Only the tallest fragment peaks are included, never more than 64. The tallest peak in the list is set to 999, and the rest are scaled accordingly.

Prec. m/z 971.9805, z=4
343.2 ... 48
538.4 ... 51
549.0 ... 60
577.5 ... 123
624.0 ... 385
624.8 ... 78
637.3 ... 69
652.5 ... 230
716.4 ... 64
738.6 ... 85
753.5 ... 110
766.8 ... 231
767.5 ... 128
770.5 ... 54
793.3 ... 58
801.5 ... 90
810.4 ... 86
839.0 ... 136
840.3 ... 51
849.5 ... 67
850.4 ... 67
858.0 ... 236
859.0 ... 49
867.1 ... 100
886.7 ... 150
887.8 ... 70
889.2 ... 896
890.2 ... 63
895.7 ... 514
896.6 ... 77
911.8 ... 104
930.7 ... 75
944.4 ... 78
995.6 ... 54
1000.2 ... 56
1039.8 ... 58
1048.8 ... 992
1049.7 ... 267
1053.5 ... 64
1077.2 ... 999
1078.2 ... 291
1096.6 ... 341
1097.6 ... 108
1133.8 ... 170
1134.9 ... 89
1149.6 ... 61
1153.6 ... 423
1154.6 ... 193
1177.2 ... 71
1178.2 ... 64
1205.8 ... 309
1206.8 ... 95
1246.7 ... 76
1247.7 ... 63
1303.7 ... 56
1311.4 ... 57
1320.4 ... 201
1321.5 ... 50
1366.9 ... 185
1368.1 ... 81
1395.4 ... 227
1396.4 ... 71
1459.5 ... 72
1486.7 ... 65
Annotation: 343.2: y3 +PAR, 770.5: y7, 995.6: y9 +PQ, 1149.6: y11 +PG, 1246.7: y12 +P, 624.0: y12^2, 1303.7: y13 +G, 652.5: y13^2, 716.4: y14^2 +Q, 839.0: y17^2 +GGM, 1000.2: y20^2 +PPQ, 1048.8: y21^2 +P, 1077.2: y22^2 +G, 1177.2: y24^2 +SL, 1205.8: y25^2 +G, 1366.9: y28^2 +PPQ, 1395.4: y29^2 +G, 1459.5: y30^2 +Q, 538.4: b4, 753.5: b6 +SQ, 840.3: b7 +S, 1096.6: b9 +QQ, 1153.6: b10 +G, 577.5: b10^2, 738.6: b13^2 +PPQ, 867.1: b16^2 +GSL, 895.7: b17^2 +G, 1320.4: b26^2, 1311.4: b26-H2O^2, 810.4: y16^2 or b15^2, 1133.8: y23^2 or b22^2, 1097.6: b9 isotope, 1154.6: b10 isotope, 1247.7: y12 isotope
Putative IDs:
1. (+229.16)-GPPGSQSQQGPPQGSLGPPPQGGMQGPPGPQGQQNPAR [99%]
Modified residues: a TMT 6/10/11-plex tag on the N-terminus; Formula: C161[13C]4H259N52[15N]O54S; Theoretical neutral mass: 3883.8975 Da; Cleavages seen: 19 of 37; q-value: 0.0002; Species: Homo sapiens

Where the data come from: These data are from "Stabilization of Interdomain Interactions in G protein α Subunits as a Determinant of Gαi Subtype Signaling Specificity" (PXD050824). Biological source: Homo sapiens. The peptides result from digestion with trypsin. Fragmentation by CID; spectra measured on Orbitrap Fusion. Fragment tolerance: 0.5 m/z.